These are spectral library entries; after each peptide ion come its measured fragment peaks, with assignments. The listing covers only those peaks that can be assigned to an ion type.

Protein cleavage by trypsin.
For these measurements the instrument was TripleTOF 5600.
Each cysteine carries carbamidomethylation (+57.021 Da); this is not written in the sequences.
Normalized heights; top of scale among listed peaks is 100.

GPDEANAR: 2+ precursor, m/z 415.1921
'127.087' '27' a2
'155.080' '27' b2
'175.120' '36' y1
'360.202' '73' y3
'399.158' '18' b4
'431.237' '100' y4
'542.265' '36' y5-H2O
'560.273' '56' y5
'675.304' '94' y6
Assignment confidence: 99%

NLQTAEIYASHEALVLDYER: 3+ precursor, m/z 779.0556
'175.118' '13' y1
'200.138' '86' a2
'228.133' '40' b2
'302.136' '15' internal TAE
'339.171' '10' b3-NH3
'354.142' '9' internal SHE
'356.196' '28' b3
'457.240' '15' b4
'467.217' '38' y3
'511.255' '10' b5-NH3
'582.242' '11' y4
'695.339' '45' y5
'753.385' '9' b7-NH3
'773.050' '27' precursor-H2O^3
'773.388' '49' precursor-NH3^3
'783.387' '35' y13^2
'794.398' '60' y6
'904.461' '23' y15^2
'907.502' '24' y7
'939.979' '31' y16^2
'978.513' '22' y8
'990.493' '78' y17^2
'1045.501' '10' y18-H2O^2
'1046.013' '27' y18-NH3^2
'1054.518' '100' y18^2
'1107.583' '36' y9
'1244.641' '11' y10
'1331.665' '23' y11
'1402.696' '34' y12
'1428.679' '16' b13
'1541.775' '25' b14
'1565.789' '19' y13
'1640.816' '27' b15
'1678.845' '37' y14
'1807.864' '39' y15
'1961.977' '13' y17-H2O
'2090.051' '31' y18-H2O
Assignment confidence: 99%

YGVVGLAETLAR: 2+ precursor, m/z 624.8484
'136.075' '16' immonium Y
'175.116' '14' y1
'221.091' '41' b2
'256.166' '12' internal GVV
'320.162' '45' b3
'342.214' '12' y3-NH3
'419.232' '26' b4
'460.281' '25' y4
'589.325' '34' b6
'660.370' '70' b7
'773.453' '37' y7
'830.476' '100' y8
'929.537' '28' y9
'1085.634' '25' y11
'1248.685' '81' precursor
Assignment confidence: 99%

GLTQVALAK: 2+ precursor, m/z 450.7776
'129.102' '26' y1-H2O
'130.084' '13' y1-NH3
'143.117' '94' a2
'147.113' '24' y1
'157.133' '11' internal AL-CO
'171.113' '20' b2
'185.129' '14' internal AL
'200.140' '24' y2-H2O
'202.117' '9' internal TQ-CO
'218.148' '52' y2
'228.135' '13' internal QV
'230.113' '49' internal TQ
'284.196' '9' internal VAL
'299.171' '14' internal QVA
'329.181' '27' internal TQV
'331.236' '36' y3
'355.230' '7' internal VALA
'365.725' '33' y7^2
'382.210' '17' b4-H2O
'383.195' '9' b4-NH3
'400.224' '16' b4
'402.272' '49' y4
'413.259' '7' y8-H2O^2
'441.772' '100' precursor-H2O^2
'501.335' '52' y5
'552.315' '9' b6-H2O
'570.322' '7' b6
'612.378' '32' y6-NH3
'629.387' '20' y6
'665.398' '10' b7-H2O
'712.438' '6' y7-H2O
'730.445' '77' y7
'754.441' '6' b8
Assignment confidence: 99%

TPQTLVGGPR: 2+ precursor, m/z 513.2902
'171.112' '15' a2
'226.120' '16' internal PQ
'255.148' '25' y2-NH3
'309.161' '16' b3-H2O
'312.166' '40' y3-NH3
'327.169' '27' b3
'369.189' '25' y4-NH3
'386.220' '45' y4
'414.238' '15' y8^2
'428.214' '20' b4
'462.770' '30' y9^2
'485.287' '54' y5
'504.287' '15' precursor-H2O^2
'541.290' '15' b5
'598.366' '47' y6
'640.370' '15' b6
'699.419' '100' y7
'809.473' '10' y8-H2O
'810.446' '35' y8-NH3
'827.466' '35' y8
Assignment confidence: 99%

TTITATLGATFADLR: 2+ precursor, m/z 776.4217
'175.109' '4' a2
'203.101' '7' b2
'288.204' '27' y2
'298.175' '14' b3-H2O
'316.183' '3' b3
'399.220' '4' b4-H2O
'403.237' '5' y3
'417.239' '4' b4
'470.252' '7' b5-H2O
'474.272' '6' y4
'488.277' '7' b5
'571.306' '12' b6-H2O
'589.335' '4' b6
'621.341' '11' y5
'666.381' '14' y13-H2O^2
'675.383' '6' y13^2
'684.384' '20' b7-H2O
'722.394' '22' y6
'741.416' '6' b8-H2O
'759.430' '4' b8
'767.432' '12' precursor-H2O^2
'767.914' '9' precursor-NH3^2
'793.419' '4' y7
'812.469' '4' b9-H2O
'850.442' '100' y8
'913.495' '2' b10-H2O
'963.533' '25' y9
'1046.568' '4' y10-H2O
'1064.559' '22' y10
'1135.613' '6' y11
'1218.671' '3' y12-H2O
'1236.672' '15' y12
'1349.719' '2' y13
Assignment confidence: 99%